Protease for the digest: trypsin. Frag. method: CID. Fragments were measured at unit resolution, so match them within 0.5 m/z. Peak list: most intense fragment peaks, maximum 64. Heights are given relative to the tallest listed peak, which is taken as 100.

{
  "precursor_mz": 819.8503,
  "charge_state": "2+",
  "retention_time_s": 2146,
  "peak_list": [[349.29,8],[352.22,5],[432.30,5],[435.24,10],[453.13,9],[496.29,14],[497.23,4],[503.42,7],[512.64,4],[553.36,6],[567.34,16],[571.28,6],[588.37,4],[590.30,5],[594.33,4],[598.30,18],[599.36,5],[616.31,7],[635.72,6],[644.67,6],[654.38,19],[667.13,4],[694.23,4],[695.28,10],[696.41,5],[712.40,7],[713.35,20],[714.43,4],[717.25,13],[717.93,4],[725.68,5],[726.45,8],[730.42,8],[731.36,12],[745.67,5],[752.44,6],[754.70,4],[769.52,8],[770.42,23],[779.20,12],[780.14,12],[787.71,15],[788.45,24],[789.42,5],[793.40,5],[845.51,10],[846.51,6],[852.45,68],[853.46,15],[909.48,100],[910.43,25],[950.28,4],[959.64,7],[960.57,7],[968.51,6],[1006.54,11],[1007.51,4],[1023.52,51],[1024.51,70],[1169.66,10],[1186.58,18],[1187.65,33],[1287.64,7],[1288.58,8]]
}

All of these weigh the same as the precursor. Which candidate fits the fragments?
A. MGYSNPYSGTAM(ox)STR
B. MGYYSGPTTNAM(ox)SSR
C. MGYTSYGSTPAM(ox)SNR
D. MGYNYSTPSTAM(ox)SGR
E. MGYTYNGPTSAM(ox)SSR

E, peptide MGYTYNGPTSAM(ox)SSR.

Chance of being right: 99%
Fragment assignments:
- 349.29: y3
- 496.29: y4
- 567.34: y5
- 654.38: y6
- 852.45: y8
- 909.48: y9
- 1023.52: y10
- 1186.58: y11
- 1287.64: y12
- 352.22: b3
- 453.13: b4
- 616.31: b5
- 730.42: b6
- 1006.54: y10-NH3
- 435.24: b4-H2O
- 598.30: b5-H2O
- 712.40: b6-H2O
- 713.35: b6-NH3
- 770.42: b7-NH3
- 968.51: b9-NH3
- 588.37: a5
- 497.23: y4 isotope
- 599.36: b5-H2O isotope
- 714.43: b6-NH3 isotope
- 853.46: y8 isotope
- 910.43: y9 isotope
- 1007.51: y10-NH3 isotope